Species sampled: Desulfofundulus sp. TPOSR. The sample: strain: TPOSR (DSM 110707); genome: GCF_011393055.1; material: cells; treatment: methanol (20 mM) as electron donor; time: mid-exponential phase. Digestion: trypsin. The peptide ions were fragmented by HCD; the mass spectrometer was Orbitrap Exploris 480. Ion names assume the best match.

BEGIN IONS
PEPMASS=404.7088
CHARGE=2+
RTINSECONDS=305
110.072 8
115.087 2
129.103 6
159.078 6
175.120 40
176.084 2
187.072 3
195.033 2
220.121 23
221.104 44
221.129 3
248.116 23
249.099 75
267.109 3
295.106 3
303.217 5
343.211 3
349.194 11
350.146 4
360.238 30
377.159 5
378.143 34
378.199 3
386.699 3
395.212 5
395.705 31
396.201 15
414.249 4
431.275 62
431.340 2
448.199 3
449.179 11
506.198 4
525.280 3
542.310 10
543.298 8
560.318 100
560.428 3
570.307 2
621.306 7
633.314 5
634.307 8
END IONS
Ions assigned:
mz,ion
175.120,y1 +R
303.217,y2 +K
360.238,y3 +G
431.275,y4 +A
560.318,y5 +E
349.194,y6(2+) +H
249.099,b2 +[Gln->pyro-Glu]-QH
378.143,b3 +E
449.179,b4 +A
506.198,b5 +G
634.307,b6 +K
343.211,y3-NH3
414.249,y4-NH3
542.310,y5-H2O
543.298,y5-NH3
221.104,a2
350.146,a3
395.705,prec-H2O(2+)
396.201,prec-NH3(2+)
267.109,internal HE
110.072,immonium H
Interpretation: [Gln->pyro-Glu]-QHEAGKR
Estimated confidence: confident, 99%
Calculated monoisotopic mass: 807.3987 Da
Protein: Propionyl-CoA carboxylase beta chain (SAMN02745219_00417, A0A1M6BJH0)
Residues: 29-35
Measured neutral mass: 807.403 Da